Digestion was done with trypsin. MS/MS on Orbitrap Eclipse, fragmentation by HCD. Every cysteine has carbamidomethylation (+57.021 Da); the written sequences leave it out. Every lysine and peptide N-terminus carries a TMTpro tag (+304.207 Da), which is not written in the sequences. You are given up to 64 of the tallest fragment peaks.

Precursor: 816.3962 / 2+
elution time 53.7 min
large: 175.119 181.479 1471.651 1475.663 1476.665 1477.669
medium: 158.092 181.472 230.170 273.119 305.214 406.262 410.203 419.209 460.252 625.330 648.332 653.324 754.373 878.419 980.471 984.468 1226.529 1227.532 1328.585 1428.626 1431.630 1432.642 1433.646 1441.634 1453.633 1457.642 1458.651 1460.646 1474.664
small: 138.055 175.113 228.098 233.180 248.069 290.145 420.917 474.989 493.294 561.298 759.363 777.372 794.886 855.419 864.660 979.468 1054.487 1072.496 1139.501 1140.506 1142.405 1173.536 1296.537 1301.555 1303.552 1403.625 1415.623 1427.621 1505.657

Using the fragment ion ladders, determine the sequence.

Neutral precursor mass: 1630.778 Da, from m/z 816.3962 at charge 2+.

Reading the y ions from the C-terminus, with water plus a proton (19.018) as the start:
y1 175.119: +156.101 = R
y2 290.145: +115.026 = D
y4 460.252: +170.107 = a gap consistent with A + V, or G + L/I
y5 561.298: +101.046 = T
y6 648.332: +87.034 = S
y7 777.372: +129.040 = E
y8 878.419: +101.047 = T
y9 979.468: +101.049 = T
y10 1139.501: +160.033 = C(+57.02)
y11 1226.529: +87.028 = S
Final y -> MH+: 405.26 = T with the terminal +304.21

b series from the N-terminal end, starting value H+ (1.007):
b1 406.262: +405.255 = T with the terminal +304.21
b2 493.294: +87.032 = S
b3 653.324: +160.030 = C(+57.02)
b4 754.373: +101.049 = T
b5 855.419: +101.046 = T
b6 984.468: +129.049 = E

Putting the steps together: TSCTTEST[170.107]DR. This is not a full sequence.

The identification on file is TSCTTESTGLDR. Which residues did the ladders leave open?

Gap 170.107 -> GL (170.106)
The whole peptide comes to 1630.779 Da, against 1630.778 measured.

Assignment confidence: confident
Explained peaks: [(175.119, "y1"), (648.332, "y6"), (273.119, "y2-NH3"), (406.262, "b1"), (305.214, "tag ion"), (158.092, "y1-NH3"), (625.330, "a3"), (754.373, "b4"), (1226.529, "y11"), (878.419, "y8"), (984.468, "b6"), (460.252, "y4"), (653.324, "b3"), (561.298, "y5"), (855.419, "b5"), (1140.506, "y10 isotope"), (759.363, "y7-H2O"), (1139.501, "y10"), (493.294, "b2"), (979.468, "y9"), (777.372, "y7"), (290.145, "y2")]